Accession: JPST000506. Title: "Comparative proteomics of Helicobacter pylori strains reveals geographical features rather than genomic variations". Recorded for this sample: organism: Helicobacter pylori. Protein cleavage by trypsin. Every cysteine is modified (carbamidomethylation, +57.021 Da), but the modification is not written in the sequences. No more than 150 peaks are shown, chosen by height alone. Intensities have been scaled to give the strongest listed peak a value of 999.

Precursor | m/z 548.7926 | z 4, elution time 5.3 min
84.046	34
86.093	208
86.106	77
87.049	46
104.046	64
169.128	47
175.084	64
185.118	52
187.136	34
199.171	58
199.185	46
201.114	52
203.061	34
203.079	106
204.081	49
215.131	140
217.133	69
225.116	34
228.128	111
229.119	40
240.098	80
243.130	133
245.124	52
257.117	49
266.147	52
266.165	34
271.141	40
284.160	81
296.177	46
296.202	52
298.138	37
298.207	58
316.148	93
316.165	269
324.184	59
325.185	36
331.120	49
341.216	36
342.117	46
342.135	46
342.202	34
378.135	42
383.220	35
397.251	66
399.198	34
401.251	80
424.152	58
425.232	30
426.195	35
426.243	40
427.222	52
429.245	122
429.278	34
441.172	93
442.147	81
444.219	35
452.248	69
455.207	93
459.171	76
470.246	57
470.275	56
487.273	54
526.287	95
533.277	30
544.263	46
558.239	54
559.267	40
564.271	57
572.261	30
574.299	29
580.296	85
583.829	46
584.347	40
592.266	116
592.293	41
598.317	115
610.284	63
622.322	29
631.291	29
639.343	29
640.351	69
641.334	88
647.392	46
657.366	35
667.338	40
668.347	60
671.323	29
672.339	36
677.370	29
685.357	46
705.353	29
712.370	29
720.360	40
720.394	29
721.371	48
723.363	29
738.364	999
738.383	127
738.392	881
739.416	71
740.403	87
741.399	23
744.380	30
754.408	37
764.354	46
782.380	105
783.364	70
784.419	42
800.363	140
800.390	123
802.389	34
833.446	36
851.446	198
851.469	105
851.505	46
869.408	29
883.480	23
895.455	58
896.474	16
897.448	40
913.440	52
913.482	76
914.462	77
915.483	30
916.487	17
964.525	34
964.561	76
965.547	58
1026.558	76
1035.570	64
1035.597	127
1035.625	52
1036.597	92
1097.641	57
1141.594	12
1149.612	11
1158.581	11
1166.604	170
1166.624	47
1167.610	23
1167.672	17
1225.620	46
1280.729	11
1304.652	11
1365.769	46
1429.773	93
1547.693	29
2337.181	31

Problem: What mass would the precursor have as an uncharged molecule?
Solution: (m/z − 1.00728) × 4 = 2191.141 Da.

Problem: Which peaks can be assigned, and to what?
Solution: 84.046 = imm(E-H2O) | 215.131 = a2 | 243.130 = b2 | 266.165 = y2-H2O | 298.138 = internal SDL-H2O | 316.148 = internal SDL | 324.184 = b3-H2O | 341.216 = internal LVQ | 342.135 = internal PDE | 342.202 = b3 | 397.251 = y3 | 426.243 = y7++ | 444.219 = internal QSDL | 452.248 = b4-H2O | 470.275 = b4 | 526.287 = y4 | 580.296 = b5-H2O | 583.829 = y10++ | 598.317 = b5 | 640.351 = y11++ | 641.334 = y5 | 657.366 = a6 | 667.338 = b6-H2O | 668.347 = b6-NH3 | 685.357 = b6 | 720.360 = y6-H2O | 721.371 = y6-NH3 | 738.383 = y6 | 754.408 = y13++ | 782.380 = b7-H2O | 783.364 = b7-NH3 | 800.390 = b7 | 833.446 = y7-H2O | 851.469 = y7 | 895.455 = b8-H2O | 896.474 = b8-NH3 | 913.482 = b8 | 964.561 = y8 | 1026.558 = b9 | 1035.597 = y9 | 1036.597 = y9 isotope | 1149.612 = y10-NH3 | 1166.624 = y10 | 1167.610 = y10 isotope

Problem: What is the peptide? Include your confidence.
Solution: ELVQQSDLIMALLPDELHK
Estimated confidence: 99%
Other candidates: -

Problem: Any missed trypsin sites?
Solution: None.

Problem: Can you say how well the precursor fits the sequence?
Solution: Expected m/z 548.7962; deviation -6.6 ppm.